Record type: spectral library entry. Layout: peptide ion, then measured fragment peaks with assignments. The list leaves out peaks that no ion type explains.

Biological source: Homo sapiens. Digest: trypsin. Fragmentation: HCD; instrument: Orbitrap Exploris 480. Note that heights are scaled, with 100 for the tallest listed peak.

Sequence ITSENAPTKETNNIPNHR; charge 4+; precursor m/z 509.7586
'158.092' '4' = y1-NH3
'161.092' '4' = int. TS-CO
'171.076' '6' = int. TS-H2O
'175.119' '16' = y1
'187.143' '21' = a2
'189.086' '11' = int. TS
'215.139' '9' = b2
'217.081' '11' = int. SE
'262.142' '9' = y4++
'312.175' '4' = y2
'327.203' '5' = int. PTK
'331.124' '6' = int. SEN
'402.161' '4' = int. SENA
'426.218' '4' = y3
'505.249' '4' = prec-H2O++++
'506.247' '8' = y4-NH3
'523.272' '100' = y4
'528.235' '3' = b5-NH3
'598.279' '3' = b6-H2O
'616.306' '3' = b6
'636.352' '4' = y5
'671.333' '4' = int. PTKETN
'702.357' '4' = y12-NH3++
'710.866' '15' = y12++
'746.379' '3' = y13++
'746.880' '4' = y13++ M+1
'750.400' '4' = y6
'803.398' '6' = y14++
'864.435' '3' = y7
'965.495' '3' = y8
'1094.525' '5' = y9
Probability: 99%

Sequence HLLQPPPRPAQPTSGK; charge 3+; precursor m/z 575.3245
'129.102' '100' = y1-H2O
'130.086' '28' = y1-NH3
'147.112' '39' = y1
'186.122' '7' = y2-H2O
'204.135' '15' = y2
'223.155' '46' = a2
'251.151' '48' = b2
'291.166' '6' = y3
'346.224' '18' = b3-H2O
'364.234' '13' = b3
'489.269' '9' = y5
'492.287' '8' = b4
'568.313' '25' = y11++
'607.829' '9' = y12-H2O++
'616.838' '64' = y12++
'672.354' '10' = y13-NH3++
'737.407' '9' = y14++
'1135.617' '12' = y11
'1232.670' '29' = y12
Probability: 99%